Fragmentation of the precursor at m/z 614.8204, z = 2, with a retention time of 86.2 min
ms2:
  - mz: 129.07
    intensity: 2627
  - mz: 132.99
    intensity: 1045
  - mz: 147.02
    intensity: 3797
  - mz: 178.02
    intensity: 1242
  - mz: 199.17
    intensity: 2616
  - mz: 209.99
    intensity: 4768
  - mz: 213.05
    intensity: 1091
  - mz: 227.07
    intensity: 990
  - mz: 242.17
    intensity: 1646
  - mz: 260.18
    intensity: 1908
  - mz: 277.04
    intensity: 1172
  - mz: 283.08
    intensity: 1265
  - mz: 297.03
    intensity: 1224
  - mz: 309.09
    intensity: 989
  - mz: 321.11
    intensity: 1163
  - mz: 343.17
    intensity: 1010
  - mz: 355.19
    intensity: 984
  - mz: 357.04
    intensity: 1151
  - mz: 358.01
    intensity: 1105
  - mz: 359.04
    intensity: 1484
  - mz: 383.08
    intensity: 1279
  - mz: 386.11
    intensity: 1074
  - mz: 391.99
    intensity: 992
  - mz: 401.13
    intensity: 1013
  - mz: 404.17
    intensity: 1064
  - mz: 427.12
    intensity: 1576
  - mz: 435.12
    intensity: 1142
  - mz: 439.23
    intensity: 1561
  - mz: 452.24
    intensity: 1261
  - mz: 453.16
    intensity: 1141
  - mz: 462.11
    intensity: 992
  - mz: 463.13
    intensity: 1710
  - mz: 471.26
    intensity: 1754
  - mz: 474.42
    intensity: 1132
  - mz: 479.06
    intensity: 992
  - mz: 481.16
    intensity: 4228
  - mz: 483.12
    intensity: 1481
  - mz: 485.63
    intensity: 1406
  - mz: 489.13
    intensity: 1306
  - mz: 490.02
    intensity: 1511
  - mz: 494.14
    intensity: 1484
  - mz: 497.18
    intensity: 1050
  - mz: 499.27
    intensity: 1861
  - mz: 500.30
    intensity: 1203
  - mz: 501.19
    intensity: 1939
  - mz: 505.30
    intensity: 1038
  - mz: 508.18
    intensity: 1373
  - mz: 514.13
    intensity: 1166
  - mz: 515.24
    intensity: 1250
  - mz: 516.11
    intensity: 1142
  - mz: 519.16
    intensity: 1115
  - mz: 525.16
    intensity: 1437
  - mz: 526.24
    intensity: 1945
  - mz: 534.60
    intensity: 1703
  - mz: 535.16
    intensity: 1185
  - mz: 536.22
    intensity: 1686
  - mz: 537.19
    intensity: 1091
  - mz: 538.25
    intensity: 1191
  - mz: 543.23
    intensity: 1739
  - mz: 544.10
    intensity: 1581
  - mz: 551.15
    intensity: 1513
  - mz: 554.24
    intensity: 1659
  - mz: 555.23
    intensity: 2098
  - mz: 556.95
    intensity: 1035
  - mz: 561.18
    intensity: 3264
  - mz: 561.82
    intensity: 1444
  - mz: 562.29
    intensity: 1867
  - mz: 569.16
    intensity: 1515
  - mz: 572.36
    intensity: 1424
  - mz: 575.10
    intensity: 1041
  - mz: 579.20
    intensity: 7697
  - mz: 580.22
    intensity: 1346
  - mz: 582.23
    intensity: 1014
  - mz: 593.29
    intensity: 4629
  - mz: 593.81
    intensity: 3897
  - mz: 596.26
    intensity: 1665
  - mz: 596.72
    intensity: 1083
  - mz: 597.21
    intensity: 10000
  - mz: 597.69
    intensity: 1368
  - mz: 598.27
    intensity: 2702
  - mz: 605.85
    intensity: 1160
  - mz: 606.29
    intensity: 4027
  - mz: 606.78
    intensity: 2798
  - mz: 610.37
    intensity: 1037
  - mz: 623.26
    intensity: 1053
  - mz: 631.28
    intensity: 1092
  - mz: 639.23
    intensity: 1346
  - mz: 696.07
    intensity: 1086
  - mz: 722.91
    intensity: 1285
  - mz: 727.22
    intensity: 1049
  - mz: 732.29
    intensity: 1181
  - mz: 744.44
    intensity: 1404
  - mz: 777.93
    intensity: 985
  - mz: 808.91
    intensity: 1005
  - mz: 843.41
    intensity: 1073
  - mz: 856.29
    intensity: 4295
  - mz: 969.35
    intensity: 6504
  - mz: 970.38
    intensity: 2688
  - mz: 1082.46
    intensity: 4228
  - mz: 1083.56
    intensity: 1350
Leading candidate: (+43.01)-WRPDEEILK (prob. 0.80)
Neutral mass: 1227.626 Da
Fragment assignments:
129.07 → y1-H2O
147.02 → y1
242.17 → y2-H2O
260.18 → y2
355.19 → y3-H2O
386.11 → b2
483.12 → b3
605.85 → p-H2O^2
631.28 → y5
727.22 → b5
843.41 → y7
856.29 → b6
969.35 → b7
970.38 → b7 M+1
1082.46 → b8
1083.56 → b8 M+1

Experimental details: The sample analysed here came from Homo sapiens. The enzyme used for digestion was trypsin. Mass spectrometer Orbitrap Fusion Lumos, fragmentation HCD. Fragment tolerance: 0.5 m/z.